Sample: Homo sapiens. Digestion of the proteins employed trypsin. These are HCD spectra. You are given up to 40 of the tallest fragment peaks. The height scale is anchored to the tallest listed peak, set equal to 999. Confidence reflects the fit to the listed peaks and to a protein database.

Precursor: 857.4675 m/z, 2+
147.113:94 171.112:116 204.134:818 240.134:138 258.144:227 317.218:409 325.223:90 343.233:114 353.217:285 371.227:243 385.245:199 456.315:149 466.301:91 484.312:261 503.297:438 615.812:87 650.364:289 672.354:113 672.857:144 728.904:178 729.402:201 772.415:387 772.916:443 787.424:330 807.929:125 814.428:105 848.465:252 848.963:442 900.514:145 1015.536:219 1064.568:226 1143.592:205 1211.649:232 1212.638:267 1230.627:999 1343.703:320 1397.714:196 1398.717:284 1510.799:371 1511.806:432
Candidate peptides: {"VASLLSQDIHFWIGK": "secure"}
Mods: none | Chemical formula: C81H124N20O21 | Theoretical neutral mass: 1712.9250 Da | Mass error: -2.6 ppm | Bonds covered: 14 of 14 | Protein: Advillin (AVIL, O75366) | Measured neutral mass: 1712.920 Da
Annotation:
* 1230.63 = y10
* 204.13 = y2
* 772.92 = y13²⁺ isotope
* 848.96 = p-NH3²⁺
* 503.30 = y4
* 1511.81 = b13 isotope
* 317.22 = y3
* 772.42 = y13²⁺
* 1510.80 = b13
* 787.42 = y6
* 1343.70 = y11
* 650.36 = y5
* 353.22 = b4-H2O
* 1398.72 = b12 isotope
* 484.31 = b5
* 848.47 = p-H2O²⁺
* 371.23 = b4
* 1211.65 = b11
* 258.14 = b3
* 1064.57 = b10
* 1015.54 = y8
* 1143.59 = y9
* 729.40 = y12²⁺ isotope
* 385.25 = internal ASLL
* 1397.71 = b12
* 728.90 = y12²⁺
* 456.32 = a5
* 900.51 = y7
* 672.86 = y11²⁺ isotope
* 240.13 = b3-H2O
* 807.93 = y14²⁺
* 171.11 = b2
* 343.23 = a4
* 672.35 = y11²⁺
* 814.43 = b8
* 147.11 = y1
* 466.30 = b5-H2O
* 615.81 = y10²⁺